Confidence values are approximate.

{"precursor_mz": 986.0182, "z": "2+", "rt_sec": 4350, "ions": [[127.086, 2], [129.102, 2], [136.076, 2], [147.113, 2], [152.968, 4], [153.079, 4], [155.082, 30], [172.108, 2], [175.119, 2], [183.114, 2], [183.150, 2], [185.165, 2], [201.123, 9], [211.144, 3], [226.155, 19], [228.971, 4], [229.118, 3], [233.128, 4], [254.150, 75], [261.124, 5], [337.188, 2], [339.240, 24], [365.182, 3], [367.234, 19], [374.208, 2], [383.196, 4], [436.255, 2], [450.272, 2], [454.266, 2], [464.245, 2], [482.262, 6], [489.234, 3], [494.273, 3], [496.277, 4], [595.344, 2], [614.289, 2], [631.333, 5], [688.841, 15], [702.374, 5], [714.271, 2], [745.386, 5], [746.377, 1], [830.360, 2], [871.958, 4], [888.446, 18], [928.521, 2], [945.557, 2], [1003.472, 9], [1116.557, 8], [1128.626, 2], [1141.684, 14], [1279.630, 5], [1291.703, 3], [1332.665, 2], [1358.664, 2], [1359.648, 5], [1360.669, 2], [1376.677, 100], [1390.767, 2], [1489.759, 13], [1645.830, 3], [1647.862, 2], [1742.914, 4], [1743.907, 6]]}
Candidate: EVPGVIPYIDWAHTFAR
Reliability: 90%
PTMs: none; Elemental formula: C94H135N23O24; Calculated mass: 1970.0050 Da; Matched intensity: 78%; Order not shown by the fragments: E1-V2, T14-A16
What each peak is: {"127.086": "internal-PG-CO", "136.076": "imm(Y)", "155.082": "internal-PG", "175.119": "y1", "183.150": "internal-IP-CO", "201.123": "a2", "211.144": "internal-IP", "229.118": "b2", "233.128": "internal-PY-CO", "254.150": "internal-VPG", "261.124": "internal-PY", "365.182": "b4-H2O", "367.234": "internal-PGVI", "374.208": "internal-IPY", "383.196": "b4", "454.266": "a5", "464.245": "b5-H2O", "482.262": "b5", "489.234": "internal-PYID", "494.273": "y4", "595.344": "b6", "631.333": "y5", "688.841": "y11^2", "702.374": "y6", "745.386": "y12^2", "871.958": "y15^2", "888.446": "y7", "1003.472": "y8", "1116.557": "y9", "1279.630": "y10", "1358.664": "y11-H2O", "1359.648": "y11-NH3", "1376.677": "y11", "1489.759": "y12", "1645.830": "y14", "1742.914": "y15", "1743.907": "y15 isotope"}

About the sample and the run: Proteins were digested with trypsin. Mass spectrometer Orbitrap Exploris 480, fragmentation HCD.